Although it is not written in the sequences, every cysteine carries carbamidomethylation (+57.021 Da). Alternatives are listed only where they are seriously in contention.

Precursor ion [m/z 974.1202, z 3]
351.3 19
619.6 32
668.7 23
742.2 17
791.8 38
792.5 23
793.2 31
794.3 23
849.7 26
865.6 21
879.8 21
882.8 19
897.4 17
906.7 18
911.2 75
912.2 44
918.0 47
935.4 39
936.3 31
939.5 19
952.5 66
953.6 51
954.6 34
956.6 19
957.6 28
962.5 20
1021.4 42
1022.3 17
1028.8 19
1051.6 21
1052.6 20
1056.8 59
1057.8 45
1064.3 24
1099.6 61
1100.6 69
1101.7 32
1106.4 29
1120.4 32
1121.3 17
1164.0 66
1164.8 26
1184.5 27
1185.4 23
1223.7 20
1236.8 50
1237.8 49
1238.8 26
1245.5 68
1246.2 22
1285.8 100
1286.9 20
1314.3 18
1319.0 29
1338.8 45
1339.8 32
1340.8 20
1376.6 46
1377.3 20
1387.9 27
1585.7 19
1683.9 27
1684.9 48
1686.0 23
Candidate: GFGFIEREN(deam)GDDVFVHFSAIQ(deam)SDGFK, 80%
Measured neutral mass: 2919.339 Da
Matched peaks: 351.3 y3 | 1100.6 y10 | 619.6 y11++ | 791.8 y14++ | 849.7 y15++ | 935.4 y17++ | 1051.6 b9 | 1223.7 b11 | 1338.8 b12 | 793.2 b14++ | 1683.9 b15 | 911.2 b16++ | 1120.4 b20++ | 1285.8 b23++ | 1314.3 b24++ | 1387.9 b25++ | 1101.7 y10 13C | 1339.8 b12 13C

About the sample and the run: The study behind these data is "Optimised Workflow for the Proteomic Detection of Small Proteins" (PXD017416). The material is from Bacillus subtilis subsp. subtilis str. 168. Sample conditions: strain: 168 trp+; material: cells (intracellular proteins); extract: Lys-C digest; method: LTQ Orbitrap Elite, CID. Which fragmentation method? CID. Expect fragment mass errors of up to 0.5 m/z.